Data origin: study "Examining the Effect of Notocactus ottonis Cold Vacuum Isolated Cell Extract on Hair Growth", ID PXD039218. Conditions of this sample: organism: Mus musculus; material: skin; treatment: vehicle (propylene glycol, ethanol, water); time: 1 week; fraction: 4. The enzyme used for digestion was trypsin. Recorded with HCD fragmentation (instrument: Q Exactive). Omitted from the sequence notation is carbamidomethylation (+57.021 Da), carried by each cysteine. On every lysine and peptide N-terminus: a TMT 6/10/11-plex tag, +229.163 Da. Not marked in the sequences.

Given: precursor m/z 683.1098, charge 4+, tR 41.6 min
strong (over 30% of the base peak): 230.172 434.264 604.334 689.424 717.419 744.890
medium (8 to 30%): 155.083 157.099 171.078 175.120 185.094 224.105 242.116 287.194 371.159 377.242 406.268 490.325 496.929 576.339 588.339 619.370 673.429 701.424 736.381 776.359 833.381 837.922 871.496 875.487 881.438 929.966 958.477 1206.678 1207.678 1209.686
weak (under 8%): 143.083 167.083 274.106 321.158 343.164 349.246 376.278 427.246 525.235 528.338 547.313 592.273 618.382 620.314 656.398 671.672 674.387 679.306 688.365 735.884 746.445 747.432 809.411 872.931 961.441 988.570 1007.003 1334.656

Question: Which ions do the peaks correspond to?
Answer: 175.12 [y1]; 592.27 [y6]; 679.31 [y7]; 776.36 [y8]; 833.38 [y9]; 961.44 [y10]; 688.37 [y12^2]; 744.89 [y13^2]; 496.93 [y13^3]; 809.41 [y14^2]; 837.92 [y15^2]; 881.44 [y16^2]; 929.97 [y17^2]; 620.31 [y17^3]; 958.48 [y18^2]; 1007.00 [y19^2]; 671.67 [y19^3]; 287.19 [b1]; 434.26 [b2]; 547.31 [b3]; 604.33 [b4]; 717.42 [b5]; 871.50 [b7]; 735.88 [y13-H2O^2]; 736.38 [y13-NH3^2]; 872.93 [y16-NH3^2]; 406.27 [a2]; 576.34 [a4]; 689.42 [a5]; 143.08 [int. P(ox)G-CO]; 155.08 [int. PG]; 157.10 [int. PS-CO]; 167.08 [int. PS-H2O]; 171.08 [int. P(ox)G]; 185.09 [int. PS]; 224.11 [int. GPS-H2O]; 242.12 [int. GPS]; 274.11 [int. SGE]; 371.16 [int. PSGE]; 525.24 [int. PGPSGE]; 528.34 [int. P(ox)GK]; 656.40 [int. P(ox)GKQ]; 230.17 [tag ion]

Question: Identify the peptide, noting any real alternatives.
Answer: GFP(ox)GLPGPSGEP(ox)GKQGPSGSSGER
Confidence: 0.90

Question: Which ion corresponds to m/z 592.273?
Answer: Peak m/z 592.273 -> y6: the last 6 residues (GSSGER), charge 1+.